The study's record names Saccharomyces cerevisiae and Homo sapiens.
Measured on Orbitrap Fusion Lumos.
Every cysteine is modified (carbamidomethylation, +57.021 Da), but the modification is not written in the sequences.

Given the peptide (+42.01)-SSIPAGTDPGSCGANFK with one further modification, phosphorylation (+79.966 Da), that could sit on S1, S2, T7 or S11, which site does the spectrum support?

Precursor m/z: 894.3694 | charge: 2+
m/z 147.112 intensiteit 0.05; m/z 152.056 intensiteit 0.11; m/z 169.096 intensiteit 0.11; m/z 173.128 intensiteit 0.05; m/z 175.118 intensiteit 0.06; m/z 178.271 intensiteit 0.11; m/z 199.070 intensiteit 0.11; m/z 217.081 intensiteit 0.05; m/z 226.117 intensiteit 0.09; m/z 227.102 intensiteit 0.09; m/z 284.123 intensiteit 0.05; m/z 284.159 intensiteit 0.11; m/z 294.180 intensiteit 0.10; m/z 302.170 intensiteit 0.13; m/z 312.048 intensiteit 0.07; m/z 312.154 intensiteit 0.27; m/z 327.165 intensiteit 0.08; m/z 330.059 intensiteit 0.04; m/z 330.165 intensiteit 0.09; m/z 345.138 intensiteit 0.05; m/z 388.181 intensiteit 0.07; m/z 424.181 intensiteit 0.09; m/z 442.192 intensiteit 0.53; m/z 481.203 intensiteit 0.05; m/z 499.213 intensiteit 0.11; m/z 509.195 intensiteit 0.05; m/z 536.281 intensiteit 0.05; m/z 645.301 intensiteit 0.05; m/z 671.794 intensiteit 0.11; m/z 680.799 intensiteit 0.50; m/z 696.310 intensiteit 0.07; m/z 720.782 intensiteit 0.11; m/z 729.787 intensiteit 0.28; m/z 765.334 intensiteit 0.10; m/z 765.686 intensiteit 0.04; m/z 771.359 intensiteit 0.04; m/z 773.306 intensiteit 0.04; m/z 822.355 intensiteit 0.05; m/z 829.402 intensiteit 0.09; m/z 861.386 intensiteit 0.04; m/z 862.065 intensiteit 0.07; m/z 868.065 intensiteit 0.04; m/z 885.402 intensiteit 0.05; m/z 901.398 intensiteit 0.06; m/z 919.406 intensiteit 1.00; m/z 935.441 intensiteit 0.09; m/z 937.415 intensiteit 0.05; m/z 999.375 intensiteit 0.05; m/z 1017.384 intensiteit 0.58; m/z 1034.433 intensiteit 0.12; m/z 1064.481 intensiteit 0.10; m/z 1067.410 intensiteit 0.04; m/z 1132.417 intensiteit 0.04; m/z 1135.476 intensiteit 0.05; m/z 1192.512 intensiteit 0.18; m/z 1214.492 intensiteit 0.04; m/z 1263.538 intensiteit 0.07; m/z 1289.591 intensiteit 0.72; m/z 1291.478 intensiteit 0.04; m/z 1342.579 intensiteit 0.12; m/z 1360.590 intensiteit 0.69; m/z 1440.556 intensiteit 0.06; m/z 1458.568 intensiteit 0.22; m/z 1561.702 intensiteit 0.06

The assignment to S11 agrees with y9^2+ at 509.195, y9 at 1017.384 and y10 at 1132.417, while the assignment to T7 does not. ion(s): y14^2+ at 729.787, y9 at 1017.384 and y14 at 1458.568 | fits: S11 | does not fit: S2. Judged by y14^2+ at 729.787, y9 at 1017.384 and y14 at 1458.568, the fit is to S11 and not to S1. The modified residue is S11: (+42.01)-SSIPAGTDPGS(+79.97)CGANFK.

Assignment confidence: 99%
Identified fragments:
- y1, 147.112
- y2, 294.180
- y5, 536.281
- y6, 696.310
- y9, 1017.384
- y9^2+, 509.195
- y10, 1132.417
- y14, 1458.568
- y14^2+, 729.787
- b2, 217.081
- b3, 330.165
- y7-H3PO4, 765.334
- y8-H3PO4, 822.355
- y9-H3PO4, 919.406
- y9-H2O, 999.375
- y10-H3PO4, 1034.433
- y11-H3PO4, 1135.476
- y12-H3PO4, 1192.512
- y13-H3PO4, 1263.538
- y14-H3PO4, 1360.590
- y14-H2O, 1440.556
- y14-H3PO4^2+, 680.799
- y14-H2O^2+, 720.782
- b2-H2O, 199.070
- b3-H2O, 312.154
- a3, 302.170
- internal-PA, 169.096
- internal-PAG, 226.117
- internal-PAGT, 327.165
- internal-AGTD, 345.138
- internal-PAGTD, 442.192